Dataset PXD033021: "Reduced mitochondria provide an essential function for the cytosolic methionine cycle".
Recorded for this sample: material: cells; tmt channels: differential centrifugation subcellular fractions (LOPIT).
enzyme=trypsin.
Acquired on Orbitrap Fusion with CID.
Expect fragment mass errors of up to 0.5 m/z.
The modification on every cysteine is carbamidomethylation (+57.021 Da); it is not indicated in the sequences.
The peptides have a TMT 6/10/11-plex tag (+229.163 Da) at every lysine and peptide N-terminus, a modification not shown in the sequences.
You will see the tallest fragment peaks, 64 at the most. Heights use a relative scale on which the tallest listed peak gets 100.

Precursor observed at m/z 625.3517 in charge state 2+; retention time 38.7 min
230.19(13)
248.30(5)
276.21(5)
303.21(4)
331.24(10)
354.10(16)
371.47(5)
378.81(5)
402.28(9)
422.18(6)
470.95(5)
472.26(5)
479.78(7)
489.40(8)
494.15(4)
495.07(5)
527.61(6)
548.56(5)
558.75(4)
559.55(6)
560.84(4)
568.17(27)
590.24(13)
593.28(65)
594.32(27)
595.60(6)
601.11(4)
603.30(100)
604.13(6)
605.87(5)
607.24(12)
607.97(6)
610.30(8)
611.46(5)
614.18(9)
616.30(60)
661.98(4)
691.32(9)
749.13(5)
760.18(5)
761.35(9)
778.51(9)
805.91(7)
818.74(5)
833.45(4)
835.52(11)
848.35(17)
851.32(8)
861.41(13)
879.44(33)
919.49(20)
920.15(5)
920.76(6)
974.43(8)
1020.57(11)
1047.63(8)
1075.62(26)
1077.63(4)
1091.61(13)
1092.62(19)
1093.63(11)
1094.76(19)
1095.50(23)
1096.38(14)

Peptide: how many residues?
10 amino acid residues.

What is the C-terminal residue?
Arginine [R].

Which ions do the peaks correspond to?
a1 = 303.21; b1 = 331.24; b2 = 402.28; y4 = 472.26; b3 = 489.40; b4 = 590.24; parent-H2O++ = 616.30; b5 = 691.32; y7 = 761.35; b6 = 778.51; y8 = 848.35; b7-H2O = 861.41; b7 = 879.44; y9 = 919.49; a9 = 1047.63; b9 = 1075.62

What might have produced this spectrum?
TASTTSTPVR, 0.99